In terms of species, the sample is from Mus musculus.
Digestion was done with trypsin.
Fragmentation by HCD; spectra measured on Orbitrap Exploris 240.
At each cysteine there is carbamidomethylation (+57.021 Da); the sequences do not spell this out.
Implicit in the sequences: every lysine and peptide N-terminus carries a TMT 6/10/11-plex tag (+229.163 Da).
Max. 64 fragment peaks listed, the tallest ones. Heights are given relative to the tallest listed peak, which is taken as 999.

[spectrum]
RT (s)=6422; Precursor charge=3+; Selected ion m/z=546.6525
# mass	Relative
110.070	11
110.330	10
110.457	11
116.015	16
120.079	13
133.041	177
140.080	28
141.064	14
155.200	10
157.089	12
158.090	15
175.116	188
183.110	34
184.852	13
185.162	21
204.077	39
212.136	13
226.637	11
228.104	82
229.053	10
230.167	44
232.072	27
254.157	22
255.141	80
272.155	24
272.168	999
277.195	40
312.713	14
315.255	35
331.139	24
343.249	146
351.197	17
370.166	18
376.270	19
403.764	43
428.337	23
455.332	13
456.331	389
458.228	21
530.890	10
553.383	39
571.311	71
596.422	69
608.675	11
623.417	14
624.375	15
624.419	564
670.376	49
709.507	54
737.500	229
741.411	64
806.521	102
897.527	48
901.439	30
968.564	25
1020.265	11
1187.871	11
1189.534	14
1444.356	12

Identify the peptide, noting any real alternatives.
LLPALCAVLADPR
Estimated confidence: near certain

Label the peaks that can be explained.
* 133.041 = imm C(cam)
* 158.090 = y1-NH3+
* 175.116 = y1+
* 204.077 = int CA-CO
* 230.167 = tag ion
* 232.072 = int CA
* 254.157 = y2-H2O+
* 255.141 = y2-NH3+
* 272.168 = y2+
* 315.255 = a1+
* 331.139 = int CAV
* 343.249 = b1+
* 370.166 = y3-NH3+
* 428.337 = a2+
* 456.331 = b2+
* 458.228 = y4+
* 553.383 = b3+
* 571.311 = y5+
* 596.422 = a4+
* 624.419 = b4+
* 670.376 = y6+
* 709.507 = a5+
* 737.500 = b5+
* 741.411 = y7+
* 897.527 = b6+
* 901.439 = y8+
* 968.564 = b7+

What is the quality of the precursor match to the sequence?
The theoretical m/z is 546.6585, which gives an error of -11.0 ppm.